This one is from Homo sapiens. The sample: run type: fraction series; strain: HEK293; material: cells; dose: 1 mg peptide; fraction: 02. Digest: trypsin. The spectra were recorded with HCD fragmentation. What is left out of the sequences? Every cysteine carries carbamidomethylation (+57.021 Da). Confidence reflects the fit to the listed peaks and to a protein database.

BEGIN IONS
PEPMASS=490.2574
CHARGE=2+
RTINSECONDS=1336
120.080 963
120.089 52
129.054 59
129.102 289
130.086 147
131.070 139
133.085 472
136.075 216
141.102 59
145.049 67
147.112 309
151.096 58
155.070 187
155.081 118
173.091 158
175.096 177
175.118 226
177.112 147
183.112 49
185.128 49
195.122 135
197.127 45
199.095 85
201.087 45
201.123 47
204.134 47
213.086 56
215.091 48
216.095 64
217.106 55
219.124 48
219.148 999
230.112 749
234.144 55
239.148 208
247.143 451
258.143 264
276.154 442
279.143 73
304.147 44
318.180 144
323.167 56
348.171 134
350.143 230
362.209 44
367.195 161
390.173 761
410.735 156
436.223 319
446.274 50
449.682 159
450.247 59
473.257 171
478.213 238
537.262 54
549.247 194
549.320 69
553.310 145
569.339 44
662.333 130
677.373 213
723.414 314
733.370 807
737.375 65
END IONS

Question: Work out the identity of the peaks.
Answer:
219.15 → a(2)
120.08 → F immonium
733.37 → y(7)
247.14 → b(2)
276.15 → y(2)
147.11 → y(1)
129.10 → y(1)-H2O
258.14 → y(2)-H2O
478.21 → y(4)
549.25 → y(5)
130.09 → y(1)-NH3
318.18 → b(3)
662.33 → y(6)
185.13 → int AL

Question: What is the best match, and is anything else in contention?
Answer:
* FVALASN(deam)EK	99%

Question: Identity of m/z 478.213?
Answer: The ion observed at m/z 478.213 is y(4). It represents the last 4 residues (SNEK), charge 1+.